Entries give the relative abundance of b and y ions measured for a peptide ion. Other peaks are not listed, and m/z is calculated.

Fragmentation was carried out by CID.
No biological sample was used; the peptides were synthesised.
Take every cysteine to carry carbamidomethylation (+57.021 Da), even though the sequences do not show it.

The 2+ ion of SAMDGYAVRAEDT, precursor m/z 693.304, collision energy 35
mz=235.092 int=6 <y2>;
mz=290.117 int=3 <b3>;
mz=364.135 int=3 <y3>;
mz=381.193 int=1 <y7²⁺>;
mz=405.144 int=11 <b4>;
mz=435.172 int=8 <y4>;
mz=462.165 int=7 <b5>;
mz=476.221 int=5 <b9²⁺>;
mz=491.235 int=1 <y9²⁺>;
mz=511.740 int=6 <b10²⁺>;
mz=576.261 int=32 <b11²⁺>;
mz=591.273 int=87 <y5>;
mz=614.269 int=8 <y11²⁺>;
mz=625.229 int=35 <b6>;
mz=633.775 int=100 <b12²⁺>;
mz=696.266 int=2 <b7>;
mz=761.379 int=47 <y7>;
mz=795.334 int=56 <b8>;
mz=924.442 int=13 <y8>;
mz=951.435 int=28 <b9>;
mz=981.464 int=19 <y9>;
mz=1022.472 int=13 <b10>;
mz=1096.491 int=15 <y10>;
mz=1151.515 int=29 <b11>;
mz=1227.531 int=1 <y11>;
mz=1266.542 int=2 <b12>

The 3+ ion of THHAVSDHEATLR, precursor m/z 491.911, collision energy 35
mz=175.119 int=1 <y1>;
mz=195.129 int=10 <y3²⁺>;
mz=224.109 int=1 <b4²⁺>;
mz=239.114 int=31 <b2>;
mz=273.643 int=1 <b5²⁺>;
mz=288.203 int=1 <y2>;
mz=295.169 int=1 <y5²⁺>;
mz=317.159 int=1 <b6²⁺>;
mz=363.698 int=18 <y6²⁺>;
mz=374.672 int=1 <b7²⁺>;
mz=376.173 int=5 <b3>;
mz=389.251 int=3 <y3>;
mz=421.212 int=2 <y7²⁺>;
mz=443.202 int=7 <b8²⁺>;
mz=447.210 int=4 <b4>;
mz=460.288 int=15 <y4>;
mz=464.728 int=6 <y8²⁺>;
mz=507.723 int=5 <b9²⁺>;
mz=514.262 int=7 <y9²⁺>;
mz=543.242 int=2 <b10²⁺>;
mz=546.278 int=2 <b5>;
mz=549.781 int=21 <y10²⁺>;
mz=589.330 int=14 <y5>;
mz=593.765 int=1 <b11²⁺>;
mz=618.310 int=100 <y11²⁺>;
mz=633.310 int=1 <b6>;
mz=650.307 int=1 <b12²⁺>;
mz=686.839 int=1 <y12²⁺>;
mz=726.389 int=5 <y6>;
mz=748.337 int=6 <b7>;
mz=841.416 int=1 <y7>;
mz=885.396 int=1 <b8>;
mz=928.448 int=5 <y8>;
mz=1027.517 int=6 <y9>;
mz=1085.476 int=1 <b10>;
mz=1098.554 int=1 <y10>

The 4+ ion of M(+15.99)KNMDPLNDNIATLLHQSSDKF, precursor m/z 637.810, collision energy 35
mz=205.108 int=1 <y3²⁺>;
mz=261.114 int=1 <b4²⁺>;
mz=276.138 int=1 <b2>;
mz=283.468 int=1 <y7³⁺>;
mz=292.140 int=1 <y5²⁺>;
mz=294.181 int=3 <y2>;
mz=318.628 int=3 <b5²⁺>;
mz=321.163 int=1 <y8³⁺>;
mz=356.169 int=1 <y6²⁺>;
mz=358.857 int=1 <y9³⁺>;
mz=367.154 int=5 <b6²⁺>;
mz=390.181 int=1 <b3>;
mz=416.219 int=1 <y11³⁺>;
mz=424.698 int=4 <y7²⁺>;
mz=480.717 int=4 <b8²⁺>;
mz=481.241 int=4 <y8²⁺>;
mz=491.928 int=2 <y13³⁺>;
mz=496.240 int=2 <y4>;
mz=521.221 int=2 <b4>;
mz=530.270 int=1 <y14³⁺>;
mz=537.783 int=5 <y9²⁺>;
mz=538.231 int=4 <b9²⁺>;
mz=568.285 int=3 <y15³⁺>;
mz=583.272 int=14 <y5>;
mz=588.306 int=9 <y10²⁺>;
mz=595.252 int=3 <b10²⁺>;
mz=613.303 int=3 <b16³⁺>;
mz=623.825 int=25 <y11²⁺>;
mz=636.248 int=1 <b5>;
mz=638.330 int=1 <y17³⁺>;
mz=651.794 int=4 <b11²⁺>;
mz=676.673 int=1 <y18³⁺>;
mz=680.367 int=6 <y12²⁺>;
mz=687.313 int=1 <b12²⁺>;
mz=711.331 int=5 <y6>;
mz=720.353 int=2 <y19³⁺>;
mz=733.301 int=3 <b6>;
mz=737.388 int=13 <y13²⁺>;
mz=737.837 int=13 <b13²⁺>;
mz=752.353 int=2 <b20³⁺>;
mz=758.367 int=1 <y20³⁺>;
mz=794.902 int=19 <y14²⁺>;
mz=795.051 int=19 <b21³⁺>;
mz=801.065 int=4 <y21³⁺>;
mz=846.385 int=2 <b7>;
mz=848.390 int=10 <y7>;
mz=851.923 int=100 <y15²⁺>;
mz=908.465 int=18 <y16²⁺>;
mz=919.450 int=1 <b16²⁺>;
mz=956.992 int=7 <y17²⁺>;
mz=960.428 int=1 <b8>;
mz=961.474 int=3 <y8>;
mz=983.480 int=1 <b17²⁺>;
mz=1014.505 int=1 <y18²⁺>;
mz=1070.512 int=1 <b19²⁺>;
mz=1074.558 int=2 <y9>;
mz=1075.455 int=1 <b9>;
mz=1080.026 int=1 <y19²⁺>;
mz=1128.025 int=1 <b20²⁺>;
mz=1175.605 int=2 <y10>;
mz=1189.498 int=1 <b10>;
mz=1246.643 int=2 <y11>

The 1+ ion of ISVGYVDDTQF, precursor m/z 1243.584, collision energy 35
mz=357.213 int=1 <b4>;
mz=395.193 int=4 <y3>;
mz=510.219 int=2 <y4>;
mz=520.277 int=4 <b5>;
mz=619.345 int=16 <b6>;
mz=625.246 int=7 <y5>;
mz=724.315 int=24 <y6>;
mz=734.372 int=28 <b7>;
mz=849.399 int=51 <b8>;
mz=887.378 int=14 <y7>;
mz=944.400 int=49 <y8>;
mz=950.447 int=39 <b9>;
mz=1043.468 int=81 <y9>;
mz=1078.505 int=100 <b10>;
mz=1130.500 int=11 <y10>

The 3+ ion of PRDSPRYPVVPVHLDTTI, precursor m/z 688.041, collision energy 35
mz=233.150 int=1 <y2>;
mz=254.161 int=1 <b2>;
mz=334.197 int=1 <y3>;
mz=350.187 int=1 <y6²⁺>;
mz=355.191 int=3 <b6²⁺>;
mz=369.188 int=4 <b3>;
mz=399.721 int=1 <y7²⁺>;
mz=436.722 int=2 <b7²⁺>;
mz=448.248 int=1 <y8²⁺>;
mz=449.224 int=1 <y4>;
mz=456.220 int=1 <b4>;
mz=485.249 int=1 <b8²⁺>;
mz=497.782 int=1 <y9²⁺>;
mz=534.783 int=5 <b9²⁺>;
mz=547.316 int=1 <y10²⁺>;
mz=553.273 int=1 <b5>;
mz=562.308 int=2 <y5>;
mz=584.317 int=26 <b10²⁺>;
mz=595.843 int=10 <y11²⁺>;
mz=632.844 int=100 <b11²⁺>;
mz=677.374 int=1 <y12²⁺>;
mz=682.378 int=2 <b12²⁺>;
mz=699.367 int=3 <y6>;
mz=709.374 int=1 <b6>;
mz=750.907 int=38 <b13²⁺>;
mz=755.425 int=1 <y13²⁺>;
mz=798.436 int=1 <y7>;
mz=803.951 int=1 <y14²⁺>;
mz=807.449 int=17 <b14²⁺>;
mz=847.467 int=5 <y15²⁺>;
mz=864.963 int=14 <b15²⁺>;
mz=872.437 int=1 <b7>;
mz=895.488 int=7 <y8>;
mz=904.981 int=1 <y16²⁺>;
mz=915.487 int=2 <b16²⁺>;
mz=966.010 int=1 <b17²⁺>;
mz=969.490 int=1 <b8>;
mz=994.557 int=2 <y9>;
mz=1068.558 int=1 <b9>;
mz=1093.625 int=1 <y10>;
mz=1167.627 int=1 <b10>;
mz=1190.678 int=1 <y11>;
mz=1353.741 int=1 <y12>

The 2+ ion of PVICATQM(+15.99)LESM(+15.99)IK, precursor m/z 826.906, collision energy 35
mz=260.197 int=6 <y2>;
mz=310.213 int=17 <b3>;
mz=407.232 int=13 <y3>;
mz=442.217 int=7 <y7²⁺>;
mz=470.243 int=20 <b4>;
mz=494.264 int=78 <y4>;
mz=506.246 int=1 <y8²⁺>;
mz=541.280 int=22 <b5>;
mz=592.289 int=3 <y10²⁺>;
mz=623.307 int=42 <y5>;
mz=642.328 int=18 <b6>;
mz=672.304 int=28 <y11²⁺>;
mz=728.846 int=100 <y12²⁺>;
mz=736.391 int=31 <y6>;
mz=770.387 int=21 <b7>;
mz=778.380 int=4 <y13²⁺>;
mz=883.426 int=40 <y7>;
mz=917.422 int=17 <b8>;
mz=1011.485 int=36 <y8>;
mz=1030.506 int=22 <b9>;
mz=1112.533 int=62 <y9>;
mz=1159.549 int=67 <b10>;
mz=1183.570 int=67 <y10>;
mz=1246.581 int=13 <b11>;
mz=1343.600 int=74 <y11>;
mz=1393.616 int=18 <b12>;
mz=1456.684 int=22 <y12>;
mz=1506.700 int=24 <b13>;
mz=1555.753 int=1 <y13>

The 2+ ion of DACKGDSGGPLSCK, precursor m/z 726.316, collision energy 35
mz=307.143 int=9 <y2>;
mz=347.102 int=14 <b3>;
mz=367.642 int=1 <b7²⁺>;
mz=394.175 int=13 <y3>;
mz=403.197 int=1 <y8²⁺>;
mz=424.664 int=1 <b9²⁺>;
mz=475.197 int=3 <b4>;
mz=507.260 int=1 <y4>;
mz=529.732 int=1 <b11²⁺>;
mz=532.218 int=4 <b5>;
mz=553.269 int=14 <y11²⁺>;
mz=573.248 int=3 <b12²⁺>;
mz=604.312 int=9 <y5>;
mz=633.284 int=36 <y12²⁺>;
mz=647.245 int=30 <b6>;
mz=653.264 int=2 <b13²⁺>;
mz=661.334 int=11 <y6>;
mz=668.803 int=59 <y13²⁺>;
mz=718.355 int=24 <y7>;
mz=734.277 int=2 <b7>;
mz=791.299 int=2 <b8>;
mz=805.387 int=55 <y8>;
mz=848.320 int=5 <b9>;
mz=920.414 int=14 <y9>;
mz=945.373 int=2 <b10>;
mz=977.436 int=100 <y10>;
mz=1058.457 int=11 <b11>;
mz=1105.531 int=22 <y11>;
mz=1145.489 int=7 <b12>;
mz=1265.561 int=1 <y12>;
mz=1305.520 int=3 <b13>

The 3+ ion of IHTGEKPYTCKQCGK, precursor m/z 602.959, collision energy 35
mz=204.134 int=3 <y2>;
mz=205.113 int=4 <b4²⁺>;
mz=251.150 int=43 <b2>;
mz=333.682 int=5 <b6²⁺>;
mz=352.198 int=2 <b3>;
mz=382.208 int=1 <b7²⁺>;
mz=390.678 int=4 <y6²⁺>;
mz=492.223 int=7 <y4>;
mz=522.734 int=4 <y8²⁺>;
mz=538.262 int=6 <b5>;
mz=571.260 int=2 <y9²⁺>;
mz=635.308 int=2 <y10²⁺>;
mz=658.327 int=7 <b11²⁺>;
mz=666.357 int=4 <b6>;
mz=722.356 int=3 <b12²⁺>;
mz=728.340 int=11 <y12²⁺>;
mz=778.863 int=100 <y13²⁺>;
mz=780.349 int=25 <y6>;
mz=802.371 int=2 <b13²⁺>;
mz=830.882 int=6 <b14²⁺>;
mz=847.393 int=10 <y14²⁺>;
mz=881.397 int=4 <y7>;
mz=926.473 int=4 <b8>;
mz=1141.513 int=4 <y9>